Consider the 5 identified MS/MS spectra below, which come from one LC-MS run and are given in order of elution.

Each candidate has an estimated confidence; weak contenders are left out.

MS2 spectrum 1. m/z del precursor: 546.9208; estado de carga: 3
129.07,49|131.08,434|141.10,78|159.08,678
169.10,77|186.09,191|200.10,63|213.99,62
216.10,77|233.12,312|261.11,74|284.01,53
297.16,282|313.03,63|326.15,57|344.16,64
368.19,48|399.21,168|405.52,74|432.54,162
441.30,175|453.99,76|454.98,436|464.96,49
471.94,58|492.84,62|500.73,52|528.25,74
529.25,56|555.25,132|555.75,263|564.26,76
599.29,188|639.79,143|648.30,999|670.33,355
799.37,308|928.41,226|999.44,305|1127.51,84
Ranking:
1) SAGQPAQAEEAAEHSR (prob. 99%)
Precursor error: +0.7 ppm; Share of listed intensity explained: 75%; Cleavages seen: 11 of 15; Protein match: Tigger transposable element-derived protein 5 (TIGD5, Q53EQ6); Order taken from the database: S1-A2, P5-A6, H14-R16
Peak assignments: 129.07: internal-AG | 131.08: a2 | 141.10: internal-PA-CO | 159.08: b2 | 169.10: internal-PA | 186.09: internal-GQ | 200.10: internal-AQ | 216.10: b3 | 297.16: internal-QPA | 326.15: b4-H2O | 344.16: b4 | 368.19: internal-PAQA | 399.21: y3 | 528.25: y4 | 555.25: y10-H2O++ | 555.75: y10-NH3++ | 564.26: y10++ | 599.29: y5 | 639.79: y12-NH3++ | 648.30: y12++ | 670.33: y6 | 799.37: y7 | 928.41: y8 | 999.44: y9 | 1127.51: y10

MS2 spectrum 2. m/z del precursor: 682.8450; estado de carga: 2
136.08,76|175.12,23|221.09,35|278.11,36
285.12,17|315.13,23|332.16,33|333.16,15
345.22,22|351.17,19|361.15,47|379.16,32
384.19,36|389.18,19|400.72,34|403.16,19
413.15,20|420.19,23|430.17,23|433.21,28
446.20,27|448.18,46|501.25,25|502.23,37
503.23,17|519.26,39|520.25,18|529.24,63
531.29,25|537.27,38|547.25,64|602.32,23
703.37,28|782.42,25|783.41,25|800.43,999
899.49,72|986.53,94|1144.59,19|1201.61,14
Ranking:
1) YGGTSVPTAGEAVR (prob. 99%)
Precursor error: +1.7 ppm; Share of listed intensity explained: 76%; Cleavages seen: 11 of 13; Protein match: Tigger transposable element-derived protein 5 (TIGD5, Q53EQ6); Order taken from the database: G10-E11, A12-V13
Peak assignments: 136.08: Imm-Y | 175.12: y1 | 221.09: b2 | 278.11: b3 | 345.22: y3 | 351.17: a4 | 361.15: b4-H2O | 379.16: b4 | 400.72: y8++ | 448.18: b5-H2O | 531.29: y5 | 547.25: b6-H2O | 602.32: y6 | 703.37: y7 | 782.42: y8-H2O | 800.43: y8 | 899.49: y9 | 986.53: y10 | 1144.59: y12 | 1201.61: y13

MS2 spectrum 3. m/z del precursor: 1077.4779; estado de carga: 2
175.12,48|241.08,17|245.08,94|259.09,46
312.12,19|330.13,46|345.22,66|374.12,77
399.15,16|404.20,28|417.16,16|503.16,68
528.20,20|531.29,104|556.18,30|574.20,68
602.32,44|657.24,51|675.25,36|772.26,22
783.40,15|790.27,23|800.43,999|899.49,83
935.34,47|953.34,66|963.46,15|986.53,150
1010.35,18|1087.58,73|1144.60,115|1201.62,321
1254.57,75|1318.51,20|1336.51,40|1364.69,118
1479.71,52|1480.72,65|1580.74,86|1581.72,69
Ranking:
1) DEEEATDYGGTSVPTAGEAVR (prob. 99%)
Precursor error: +0.7 ppm; Share of listed intensity explained: 93%; Cleavages seen: 16 of 20; Protein match: Tigger transposable element-derived protein 5 (TIGD5, Q53EQ6); Order taken from the database: D1-E2, P14-T15, G17-E18, A19-V20
Peak assignments: 175.12: y1 | 241.08: internal-EE-H2O | 245.08: b2 | 259.09: internal-EE | 312.12: internal-EEA-H2O | 330.13: internal-EEA | 345.22: y3 | 374.12: b3 | 417.16: internal-EATD | 503.16: b4 | 531.29: y5 | 556.18: b5-H2O | 574.20: b5 | 602.32: y6 | 657.24: b6-H2O | 675.25: b6 | 772.26: b7-H2O | 783.40: y8-NH3 | 790.27: b7 | 800.43: y8 | 899.49: y9 | 935.34: b8-H2O | 953.34: b8 | 986.53: y10 | 1010.35: b9 | 1087.58: y11 | 1144.60: y12 | 1201.62: y13 | 1336.51: b13-H2O | 1364.69: y14 | 1479.71: y15 | 1480.72: y15 iso1 | 1580.74: y16

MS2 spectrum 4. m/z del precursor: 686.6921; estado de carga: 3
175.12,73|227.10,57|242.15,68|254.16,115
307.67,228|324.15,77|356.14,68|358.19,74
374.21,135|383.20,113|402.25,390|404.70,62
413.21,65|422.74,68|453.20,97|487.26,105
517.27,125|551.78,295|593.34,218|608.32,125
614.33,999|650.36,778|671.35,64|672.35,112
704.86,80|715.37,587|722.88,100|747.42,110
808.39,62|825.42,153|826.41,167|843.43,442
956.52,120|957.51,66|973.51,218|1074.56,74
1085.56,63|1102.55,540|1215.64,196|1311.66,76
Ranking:
1) RPEPLGPPEELQTPDGAVR (prob. 99%)
Precursor error: +0.1 ppm; Share of listed intensity explained: 97%; Cleavages seen: 14 of 18; Protein match: Tigger transposable element-derived protein 5 (TIGD5, Q53EQ6); Order taken from the database: R1-P2, P4-L5, G16-V18
Peak assignments: 175.12: y1 | 227.10: internal-PE | 242.15: internal-LQ | 254.16: b2 | 307.67: y6++ | 324.15: internal-PEP | 356.14: internal-PEE | 358.19: y7++ | 374.21: b7++ | 383.20: b3 | 402.25: y4 | 413.21: y8-H2O++ | 422.74: b8++ | 453.20: internal-PPEE | 487.26: b9++ | 517.27: y5 | 551.78: b10++ | 593.34: b5 | 608.32: b11++ | 614.33: y6 | 650.36: b6 | 672.35: b12++ | 704.86: y13++ | 715.37: y7 | 722.88: b13++ | 747.42: b7 | 825.42: y8-H2O | 826.41: y8-NH3 | 843.43: y8 | 956.52: y9 | 973.51: b9 | 1074.56: a10 | 1085.56: y10 | 1102.55: b10 | 1215.64: b11 | 1311.66: y12

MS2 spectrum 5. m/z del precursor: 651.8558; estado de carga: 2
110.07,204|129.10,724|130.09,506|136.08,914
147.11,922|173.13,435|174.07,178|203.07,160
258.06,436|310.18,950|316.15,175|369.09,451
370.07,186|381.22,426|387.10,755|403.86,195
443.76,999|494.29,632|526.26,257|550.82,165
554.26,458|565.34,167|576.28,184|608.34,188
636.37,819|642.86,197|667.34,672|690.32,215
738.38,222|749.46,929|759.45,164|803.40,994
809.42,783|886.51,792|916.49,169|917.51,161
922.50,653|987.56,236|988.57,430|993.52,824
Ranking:
1) SDLTHLAALAYK (prob. 99%)
Precursor error: -0.7 ppm; Share of listed intensity explained: 69%; Cleavages seen: 11 of 11; Protein match: Tigger transposable element-derived protein 5 (TIGD5, Q53EQ6); Order taken from the database: none
Peak assignments: 110.07: Imm-H | 129.10: y1-H2O | 130.09: y1-NH3 | 136.08: Imm-Y | 147.11: y1 | 203.07: b2 | 310.18: y2 | 316.15: b3 | 381.22: y3 | 443.76: y8++ | 494.29: y9++ | 526.26: a5 | 550.82: y10++ | 554.26: b5 | 565.34: y5 | 608.34: y11++ | 636.37: y6 | 642.86: parent-H2O++ | 667.34: b6 | 738.38: b7 | 749.46: y7 | 809.42: b8 | 886.51: y8 | 922.50: b9 | 987.56: y9

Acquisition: Sample origin: Homo sapiens. Dissociation method: HCD.